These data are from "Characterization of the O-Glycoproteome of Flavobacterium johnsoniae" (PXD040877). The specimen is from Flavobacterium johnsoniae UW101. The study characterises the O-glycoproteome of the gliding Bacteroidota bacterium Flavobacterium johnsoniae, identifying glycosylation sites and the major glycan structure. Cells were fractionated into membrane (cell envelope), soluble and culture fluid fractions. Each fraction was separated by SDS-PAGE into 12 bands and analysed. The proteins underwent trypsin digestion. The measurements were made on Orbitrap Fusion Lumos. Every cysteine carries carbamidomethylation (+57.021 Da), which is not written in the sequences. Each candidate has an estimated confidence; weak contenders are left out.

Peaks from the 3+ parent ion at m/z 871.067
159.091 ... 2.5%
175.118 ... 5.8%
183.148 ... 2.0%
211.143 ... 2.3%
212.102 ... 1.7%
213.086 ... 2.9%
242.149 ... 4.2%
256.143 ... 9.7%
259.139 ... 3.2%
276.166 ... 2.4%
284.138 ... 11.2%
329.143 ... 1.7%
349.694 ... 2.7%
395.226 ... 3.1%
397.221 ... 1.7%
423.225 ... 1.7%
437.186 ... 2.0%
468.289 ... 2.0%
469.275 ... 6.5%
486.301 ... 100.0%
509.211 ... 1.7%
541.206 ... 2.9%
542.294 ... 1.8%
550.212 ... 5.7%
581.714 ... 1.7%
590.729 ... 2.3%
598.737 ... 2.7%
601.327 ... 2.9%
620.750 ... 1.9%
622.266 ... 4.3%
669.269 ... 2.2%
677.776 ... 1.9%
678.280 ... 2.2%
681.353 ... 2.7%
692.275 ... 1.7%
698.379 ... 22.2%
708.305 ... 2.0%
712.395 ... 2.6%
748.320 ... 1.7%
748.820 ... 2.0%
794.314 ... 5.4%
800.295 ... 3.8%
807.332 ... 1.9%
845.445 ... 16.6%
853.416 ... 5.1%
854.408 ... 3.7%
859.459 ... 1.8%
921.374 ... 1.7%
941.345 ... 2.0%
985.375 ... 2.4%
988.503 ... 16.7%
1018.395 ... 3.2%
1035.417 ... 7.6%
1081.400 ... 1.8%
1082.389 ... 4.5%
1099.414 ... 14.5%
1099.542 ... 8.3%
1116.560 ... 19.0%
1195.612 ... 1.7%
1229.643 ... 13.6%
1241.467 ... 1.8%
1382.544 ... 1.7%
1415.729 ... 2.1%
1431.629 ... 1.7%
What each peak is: 175.118 is y1+; 276.166 is y2+; 486.301 is y4+; 601.327 is y5+; 698.379 is y6+; 349.694 is y6++; 845.445 is y7+; 423.225 is y7++; 988.503 is y8+; 1116.560 is y9+; 1229.643 is y10+; 1415.729 is y11+; 800.295 is b8+; 985.375 is b10+; 1099.414 is b11+; 550.212 is b11++; 598.737 is b12++; 1382.544 is b13+; 748.320 is b14++; 259.139 is y2-NH3+; 468.289 is y4-H2O+; 469.275 is y4-NH3+; 681.353 is y6-NH3+; 1099.542 is y9-NH3+; 807.332 is b9-CH4SO+; 921.374 is b10-CH4SO+; 1035.417 is b11-CH4SO+; 1081.400 is b11-H2O+; 1082.389 is b11-NH3+; 541.206 is b11-H2O++; 1431.629 is b14-CH4SO+; 183.148 is int. PI-CO; 211.143 is int. PI; 212.102 is int. NP; 213.086 is int. PD; 242.149 is int. LQ; 256.143 is int. PW-CO; 284.138 is int. PW; 397.221 is int. PWL; 437.186 is int. HANN; 159.091 is immonium W; 748.820 is b14++ iso1
Top hit: TGM[Oxidation]GDGQHANNPWLQE[Methyl]FPDPITR
Conf.: highly likely, 85%
Molecular formula: C113H167N33O37S | Bonds covered: 13 of 22 | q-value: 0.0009 | Protein's organism: Flavobacterium johnsoniae | Precursor neutral mass: 2610.179 Da | Residues the ladder does not order: T1-H8, A9-N10, P20-I21